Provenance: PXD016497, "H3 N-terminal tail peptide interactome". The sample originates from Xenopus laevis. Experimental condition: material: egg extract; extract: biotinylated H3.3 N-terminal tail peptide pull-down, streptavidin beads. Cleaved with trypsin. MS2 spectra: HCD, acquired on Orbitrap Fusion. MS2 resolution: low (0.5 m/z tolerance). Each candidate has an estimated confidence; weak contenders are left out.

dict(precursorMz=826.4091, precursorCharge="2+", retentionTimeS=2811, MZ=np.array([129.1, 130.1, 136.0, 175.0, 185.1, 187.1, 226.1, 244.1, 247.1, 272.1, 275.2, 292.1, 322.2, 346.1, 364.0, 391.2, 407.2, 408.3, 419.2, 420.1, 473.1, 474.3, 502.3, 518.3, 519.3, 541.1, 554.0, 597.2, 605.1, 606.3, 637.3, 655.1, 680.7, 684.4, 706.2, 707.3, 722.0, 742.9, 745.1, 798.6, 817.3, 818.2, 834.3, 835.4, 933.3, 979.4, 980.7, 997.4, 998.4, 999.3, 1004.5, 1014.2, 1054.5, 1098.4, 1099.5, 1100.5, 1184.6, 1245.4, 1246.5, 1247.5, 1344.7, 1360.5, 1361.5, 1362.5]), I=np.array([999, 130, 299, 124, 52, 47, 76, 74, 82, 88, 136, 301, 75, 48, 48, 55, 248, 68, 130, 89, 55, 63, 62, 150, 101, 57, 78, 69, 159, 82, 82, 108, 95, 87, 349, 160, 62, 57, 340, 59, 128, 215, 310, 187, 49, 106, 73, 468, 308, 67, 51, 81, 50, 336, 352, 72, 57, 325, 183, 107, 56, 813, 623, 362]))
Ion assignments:
y1 175.0
b2 292.1
y2 322.2
b3 407.2
b3 iso1 408.3
y4 518.3
b4 554.0
y5 605.1
b5 655.1
y11^2 680.7
y6 706.2
y6 iso1 707.3
y12^2 745.1
precursor-H2O^2 817.3
b6 818.2
y7 834.3
y7 iso1 835.4
y8-H2O 979.4
y8 997.4
y8 iso1 998.4
y9 1098.4
y10 1245.4
y10 iso1 1246.5
y11 1360.5
y11 iso1 1361.5
Top hit: YKDFTYQTSPVFR
Estimated confidence: 0.99
PTMs: none
Precursor error: -0.3 ppm
Explained intensity: 58%
Cleavages seen: 11 of 12
Precursor neutral mass: 1650.804 Da